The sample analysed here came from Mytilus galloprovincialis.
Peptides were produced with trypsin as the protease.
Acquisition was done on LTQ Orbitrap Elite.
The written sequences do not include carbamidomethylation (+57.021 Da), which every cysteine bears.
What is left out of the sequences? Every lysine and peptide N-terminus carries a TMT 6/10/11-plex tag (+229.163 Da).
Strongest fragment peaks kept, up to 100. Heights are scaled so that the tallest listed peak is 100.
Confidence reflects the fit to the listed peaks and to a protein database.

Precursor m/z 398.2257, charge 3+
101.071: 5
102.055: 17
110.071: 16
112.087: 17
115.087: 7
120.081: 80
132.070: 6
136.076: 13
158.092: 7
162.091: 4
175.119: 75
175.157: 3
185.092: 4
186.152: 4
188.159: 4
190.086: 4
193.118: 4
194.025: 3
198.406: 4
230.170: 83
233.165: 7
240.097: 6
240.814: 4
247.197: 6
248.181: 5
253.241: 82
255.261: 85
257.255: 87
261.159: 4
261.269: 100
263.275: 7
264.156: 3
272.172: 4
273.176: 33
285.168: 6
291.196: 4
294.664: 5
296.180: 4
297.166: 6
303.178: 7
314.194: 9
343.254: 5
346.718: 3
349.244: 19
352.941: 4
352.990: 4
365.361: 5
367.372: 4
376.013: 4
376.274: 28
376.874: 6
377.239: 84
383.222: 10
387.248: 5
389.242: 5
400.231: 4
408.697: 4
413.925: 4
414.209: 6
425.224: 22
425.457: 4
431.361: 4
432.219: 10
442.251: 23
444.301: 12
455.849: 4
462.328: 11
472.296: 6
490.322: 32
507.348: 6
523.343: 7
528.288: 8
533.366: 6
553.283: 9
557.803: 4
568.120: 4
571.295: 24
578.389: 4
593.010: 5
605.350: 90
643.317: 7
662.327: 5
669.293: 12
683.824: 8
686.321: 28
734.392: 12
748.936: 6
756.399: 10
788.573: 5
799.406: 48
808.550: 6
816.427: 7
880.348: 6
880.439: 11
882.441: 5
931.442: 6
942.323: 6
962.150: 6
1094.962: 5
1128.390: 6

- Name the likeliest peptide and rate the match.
  FLDEQRR, probability 90%

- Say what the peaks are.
  101.071 immonium Q
102.055 immonium E
112.087 immonium R-NH3
120.081 immonium F
158.092 y1-NH3
175.119 y1
230.170 intact tag
294.664 y4²⁺
314.194 y2-NH3
349.244 a1
377.239 b1
414.209 EQR internal
442.251 y3-NH3
462.328 a2
490.322 b2
571.295 y4-NH3
605.350 b3
686.321 y5-NH3
734.392 b4
799.406 y6-NH3
816.427 y6

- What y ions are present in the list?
  y1, y4 and y6.

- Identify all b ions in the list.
  b1, b2, b3 and b4.

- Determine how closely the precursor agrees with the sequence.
  Against the calculated m/z of 398.2260, the error is -0.9 ppm.